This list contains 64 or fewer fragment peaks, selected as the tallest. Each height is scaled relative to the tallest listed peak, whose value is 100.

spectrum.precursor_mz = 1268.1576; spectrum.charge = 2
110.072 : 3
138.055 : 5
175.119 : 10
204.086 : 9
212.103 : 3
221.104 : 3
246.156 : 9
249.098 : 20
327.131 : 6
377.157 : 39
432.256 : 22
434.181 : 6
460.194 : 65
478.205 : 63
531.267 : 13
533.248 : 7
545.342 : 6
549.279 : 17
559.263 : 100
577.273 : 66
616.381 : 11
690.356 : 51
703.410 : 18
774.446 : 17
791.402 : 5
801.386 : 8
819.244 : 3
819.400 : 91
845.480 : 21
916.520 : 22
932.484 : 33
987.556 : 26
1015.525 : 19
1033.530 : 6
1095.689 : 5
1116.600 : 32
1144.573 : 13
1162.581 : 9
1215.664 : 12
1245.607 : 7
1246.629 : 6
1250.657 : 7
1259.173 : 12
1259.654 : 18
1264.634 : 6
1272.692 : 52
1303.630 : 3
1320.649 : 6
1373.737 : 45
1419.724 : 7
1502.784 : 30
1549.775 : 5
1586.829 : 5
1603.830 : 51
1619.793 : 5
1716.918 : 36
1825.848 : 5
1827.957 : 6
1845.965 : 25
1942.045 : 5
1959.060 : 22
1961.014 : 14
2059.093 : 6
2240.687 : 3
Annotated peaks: 110.072 -> immonium H, 175.119 -> y1+, 221.104 -> a2+, 246.156 -> y2+, 249.098 -> b2+, 377.157 -> b3+, 432.256 -> y4+, 460.194 -> b4-H2O+, 478.205 -> b4+, 545.342 -> y5+, 549.279 -> a5+, 559.263 -> b5-H2O+, 577.273 -> b5+, 616.381 -> y6+, 690.356 -> b6+, 703.410 -> y7+, 774.446 -> y8+, 791.402 -> a7+, 801.386 -> b7-H2O+, 819.400 -> b7+, 845.480 -> y9+, 916.520 -> y10+, 932.484 -> b8+, 987.556 -> y11+, 1015.525 -> b9-H2O+, 1033.530 -> b9+, 1116.600 -> y12+, 1144.573 -> b10-H2O+, 1162.581 -> b10+, 1215.664 -> y13+, 1245.607 -> b11-H2O+, 1259.654 -> p-NH3++, 1272.692 -> y14+, 1320.649 -> b12+, 1373.737 -> y15+, 1419.724 -> b13+, 1502.784 -> y16+, 1603.830 -> y17+, 1619.793 -> b15+, 1716.918 -> y18+, 1827.957 -> y19-H2O+, 1845.965 -> y19+
Match: [Gln->pyro-Glu]-QHQTVLELTETGVEAAAASAISVAR - near certain
Modified residues: cyclisation to pyroglutamate on the N-terminus | Formula: C108H179N31O39 | Theoretical neutral mass: 2534.2976 Da | Precursor mass error: +1.2 ppm | Share of listed intensity explained: 88% | Bond coverage: 22 of 24 | Protein: Plasma protease C1 inhibitor (SERPING1, P05155) | Residues: 442-466 | Organism: Homo sapiens | Measured neutral mass: 2534.301 Da

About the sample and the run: Biological source: Homo sapiens. Fragmentation by HCD.